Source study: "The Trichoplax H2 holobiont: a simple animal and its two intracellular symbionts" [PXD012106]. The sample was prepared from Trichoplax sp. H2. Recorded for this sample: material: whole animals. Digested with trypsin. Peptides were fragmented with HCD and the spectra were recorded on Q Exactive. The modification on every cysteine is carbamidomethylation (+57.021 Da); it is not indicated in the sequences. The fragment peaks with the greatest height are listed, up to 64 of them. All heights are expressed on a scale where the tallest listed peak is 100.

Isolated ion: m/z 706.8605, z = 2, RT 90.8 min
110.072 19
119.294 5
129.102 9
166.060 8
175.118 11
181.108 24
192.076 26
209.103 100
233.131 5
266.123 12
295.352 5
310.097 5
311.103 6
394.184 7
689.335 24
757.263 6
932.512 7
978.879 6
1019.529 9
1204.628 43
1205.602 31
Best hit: AHGQSSLESELVR
Conf.: strong, 90%
Mods: none
Calculated mass: 1411.7056 Da
Precursor mass error: +0.6 ppm
Cleavages seen: 5 of 12
Source protein: T-complex protein 1 subunit alpha (TRIADDRAFT_63350, B3S2A0)
Position in protein: 203-215
Order not fixed by the main ion series: A1-H2, S6-V12
Peak labels: 209.103: b2, 1204.628: y11, 181.108: a2, 110.072: imm. H, 266.123: b3, 175.118: y1, 1019.529: y9, 394.184: b4, 932.512: y8